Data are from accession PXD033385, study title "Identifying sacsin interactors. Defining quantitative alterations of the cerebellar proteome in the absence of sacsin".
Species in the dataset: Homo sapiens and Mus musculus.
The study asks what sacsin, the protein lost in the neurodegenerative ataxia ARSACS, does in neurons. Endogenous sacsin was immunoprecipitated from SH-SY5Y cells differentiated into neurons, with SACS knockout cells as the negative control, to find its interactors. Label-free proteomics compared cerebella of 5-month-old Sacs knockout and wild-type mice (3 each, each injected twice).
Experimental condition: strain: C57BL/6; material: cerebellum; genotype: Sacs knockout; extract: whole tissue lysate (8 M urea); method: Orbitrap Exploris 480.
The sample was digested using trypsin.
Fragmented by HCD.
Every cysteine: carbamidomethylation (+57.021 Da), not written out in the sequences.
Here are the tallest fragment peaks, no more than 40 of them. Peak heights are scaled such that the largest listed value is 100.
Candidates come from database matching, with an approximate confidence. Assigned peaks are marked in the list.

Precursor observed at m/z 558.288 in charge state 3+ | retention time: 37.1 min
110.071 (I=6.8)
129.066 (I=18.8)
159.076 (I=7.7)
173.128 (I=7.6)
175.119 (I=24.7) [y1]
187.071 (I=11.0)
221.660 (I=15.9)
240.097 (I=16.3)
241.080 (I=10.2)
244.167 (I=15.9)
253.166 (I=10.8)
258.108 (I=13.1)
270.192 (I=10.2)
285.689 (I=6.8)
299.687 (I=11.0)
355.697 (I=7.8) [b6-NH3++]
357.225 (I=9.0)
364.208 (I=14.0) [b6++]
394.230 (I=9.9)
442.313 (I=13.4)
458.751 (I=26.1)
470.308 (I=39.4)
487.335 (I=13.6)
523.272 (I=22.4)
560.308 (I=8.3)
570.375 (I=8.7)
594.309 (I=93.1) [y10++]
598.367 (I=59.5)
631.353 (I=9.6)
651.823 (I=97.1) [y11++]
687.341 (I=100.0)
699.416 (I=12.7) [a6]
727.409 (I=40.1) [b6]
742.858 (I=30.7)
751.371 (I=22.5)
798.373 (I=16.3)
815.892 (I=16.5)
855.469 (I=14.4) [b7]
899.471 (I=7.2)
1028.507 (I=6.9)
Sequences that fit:
1) ELKDQLQALQDSER - strong, 90%
Molecular formula: C69H117N21O27
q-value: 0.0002
Protein match: E3 ubiquitin-protein ligase TRIM62 (TRIM62, Q9BVG3)
Location: 138-151
Protein's organism: Homo sapiens